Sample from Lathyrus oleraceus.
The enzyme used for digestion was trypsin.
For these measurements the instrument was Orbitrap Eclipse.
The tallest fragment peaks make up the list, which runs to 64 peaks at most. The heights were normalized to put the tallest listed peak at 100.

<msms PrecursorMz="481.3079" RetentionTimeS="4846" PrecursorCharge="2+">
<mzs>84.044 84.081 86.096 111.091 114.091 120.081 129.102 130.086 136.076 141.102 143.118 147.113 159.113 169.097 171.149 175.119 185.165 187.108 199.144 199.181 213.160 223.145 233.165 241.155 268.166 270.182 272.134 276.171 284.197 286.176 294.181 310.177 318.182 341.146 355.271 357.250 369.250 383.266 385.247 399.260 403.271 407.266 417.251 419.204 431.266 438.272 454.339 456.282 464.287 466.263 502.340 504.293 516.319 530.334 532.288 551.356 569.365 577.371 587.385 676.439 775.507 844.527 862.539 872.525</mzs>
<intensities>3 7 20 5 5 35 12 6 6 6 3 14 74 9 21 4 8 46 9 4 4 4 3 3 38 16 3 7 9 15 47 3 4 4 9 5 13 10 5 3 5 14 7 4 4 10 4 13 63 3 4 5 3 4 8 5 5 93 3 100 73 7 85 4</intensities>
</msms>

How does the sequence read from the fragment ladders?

For precursor m/z 481.3079 and charge 2+: neutral mass 960.601 Da.

y ions in order from the C-terminus, measured from water plus a proton (19.018):
y1 147.113: +128.095 = K
y2 294.181: +147.068 = F
y3 407.266: +113.085 = L/I
y4 464.287: +57.021 = G
y5 577.371: +113.084 = L/I
y6 676.439: +99.068 = V
y7 775.507: +99.068 = V
y8 862.539: +87.032 = S
Whole peptide (MH+) minus the last y ion: 99.07 = V

b ions: N-terminus first, starting mass one proton (1.007):
b2 187.108: +186.101 = maybe S + V; order not shown
b3 286.176: +99.068 = V
b4 385.247: +99.071 = V

Peptide match VSVVIGLFK; calc. mass 960.601 Da. These steps cannot tell L from I.

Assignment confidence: confident
Peak labels: 84.081 -> K-NH3 immonium, 86.096 -> L/I immonium, 120.081 -> F immonium, 129.102 -> y1-H2O, 130.086 -> y1-NH3, 147.113 -> y1, 159.113 -> a2, 169.097 -> b2-H2O, 171.149 -> internal-VV-CO, 185.165 -> internal-VI-CO, 187.108 -> b2, 199.144 -> internal-VV, 213.160 -> internal-VI, 268.166 -> b3-H2O, 270.182 -> internal-VIG, 276.171 -> y2-H2O, 284.197 -> internal-IGL, 286.176 -> b3, 294.181 -> y2, 318.182 -> internal-GLF, 357.250 -> a4, 369.250 -> internal-VVIG, 383.266 -> internal-VIGL, 385.247 -> b4, 399.260 -> internal-SVVI, 407.266 -> y3, 431.266 -> internal-IGLF, 464.287 -> y4, 577.371 -> y5, 676.439 -> y6, 775.507 -> y7, 844.527 -> y8-H2O, 862.539 -> y8